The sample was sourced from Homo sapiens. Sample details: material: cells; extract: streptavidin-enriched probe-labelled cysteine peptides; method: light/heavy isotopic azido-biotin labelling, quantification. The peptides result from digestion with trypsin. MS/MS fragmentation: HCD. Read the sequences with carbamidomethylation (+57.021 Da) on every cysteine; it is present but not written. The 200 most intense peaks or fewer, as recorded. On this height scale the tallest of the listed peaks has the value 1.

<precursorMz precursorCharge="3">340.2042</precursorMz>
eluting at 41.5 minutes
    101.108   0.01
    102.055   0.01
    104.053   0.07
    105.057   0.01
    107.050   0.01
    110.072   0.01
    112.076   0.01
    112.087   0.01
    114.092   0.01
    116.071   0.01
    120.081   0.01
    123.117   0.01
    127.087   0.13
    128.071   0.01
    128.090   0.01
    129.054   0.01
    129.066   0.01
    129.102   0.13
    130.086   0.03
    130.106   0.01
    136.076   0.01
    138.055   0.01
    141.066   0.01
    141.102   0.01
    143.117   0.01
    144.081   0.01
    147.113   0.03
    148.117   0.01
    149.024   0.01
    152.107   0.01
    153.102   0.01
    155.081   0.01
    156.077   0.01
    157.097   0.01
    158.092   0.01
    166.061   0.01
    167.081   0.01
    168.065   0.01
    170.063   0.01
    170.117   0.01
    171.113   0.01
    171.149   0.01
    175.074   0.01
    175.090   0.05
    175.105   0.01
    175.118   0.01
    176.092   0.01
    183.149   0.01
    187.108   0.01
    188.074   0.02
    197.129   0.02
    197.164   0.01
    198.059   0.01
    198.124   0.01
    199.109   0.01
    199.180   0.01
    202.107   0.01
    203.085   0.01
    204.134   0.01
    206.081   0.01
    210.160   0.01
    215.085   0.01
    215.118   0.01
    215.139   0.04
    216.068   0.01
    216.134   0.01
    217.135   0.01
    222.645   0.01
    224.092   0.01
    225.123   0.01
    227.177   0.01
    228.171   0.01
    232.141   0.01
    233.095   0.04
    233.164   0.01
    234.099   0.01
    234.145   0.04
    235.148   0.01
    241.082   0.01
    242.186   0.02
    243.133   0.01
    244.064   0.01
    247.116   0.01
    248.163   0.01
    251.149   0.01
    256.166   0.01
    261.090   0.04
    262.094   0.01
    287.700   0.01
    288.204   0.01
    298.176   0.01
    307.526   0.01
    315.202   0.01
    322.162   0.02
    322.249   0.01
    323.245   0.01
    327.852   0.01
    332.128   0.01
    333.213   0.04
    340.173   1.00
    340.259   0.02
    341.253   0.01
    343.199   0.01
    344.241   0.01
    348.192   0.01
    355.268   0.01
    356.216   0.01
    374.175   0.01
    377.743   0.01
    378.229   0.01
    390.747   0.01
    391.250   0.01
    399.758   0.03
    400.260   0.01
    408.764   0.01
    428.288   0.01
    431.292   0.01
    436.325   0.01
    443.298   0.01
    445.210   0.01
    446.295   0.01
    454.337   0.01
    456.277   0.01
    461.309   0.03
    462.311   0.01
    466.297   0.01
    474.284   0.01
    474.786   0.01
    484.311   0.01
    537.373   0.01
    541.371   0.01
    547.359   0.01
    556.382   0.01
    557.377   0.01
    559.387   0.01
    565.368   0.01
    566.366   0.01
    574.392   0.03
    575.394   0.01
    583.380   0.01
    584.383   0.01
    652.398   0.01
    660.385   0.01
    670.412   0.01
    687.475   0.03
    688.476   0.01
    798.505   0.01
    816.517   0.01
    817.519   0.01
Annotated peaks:
Imm-K 101.108
Imm-E 102.055
Imm-M 104.053
Imm-M 13C 105.057
y1-H2O 129.102
y1-NH3 130.086
y1-H2O 13C 130.106
y1 147.113
y1 13C 148.117
a2 175.090
a2 13C 176.092
VS internal 187.108
LL-CO internal 199.180
b2 203.085
EL-CO internal 215.139
y2-H2O 216.134
y2-H2O 13C 217.135
y4-NH3(2+) 222.645
EL-H2O internal 225.123
LL internal 227.177
KV internal 228.171
ME-CO internal 233.095
ME-CO internal 13C 234.099
y2 234.145
y2 13C 235.148
LK internal 242.186
EL internal 243.133
ME internal 261.090
ME internal 13C 262.094
y5(2+) 287.700
y5(2+) 13C 288.204
y3-H2O 315.202
b3 332.128
y3 333.213
LKV internal 341.253
y6(2+) 344.241
LLK internal 355.268
ELL internal 356.216
MEL internal 374.175
y7-H2O(2+) 399.758
y7-H2O(2+) 13C 400.260
y7(2+) 408.764
LKVS internal 428.288
y4-H2O 443.298
b4 445.210
LLKV internal 454.337
y4 461.309
y4 13C 462.311
y8(2+) 474.284
y8(2+) 13C 474.786
ELLK internal 484.311
y5-H2O 556.382
y5 574.392
y5 13C 575.394
y6 687.475
y6 13C 688.476
y7-H2O 798.505
y7 816.517
y7 13C 817.519
What it could be:
- AMELLKVSK - 99%
Modified residues: none
Chemical formula: C45H83N11O13S
Explained intensity: 38%
Source protein: Large ribosomal subunit protein eL36 (RPL36, Q9Y3U8)
Species: Homo sapiens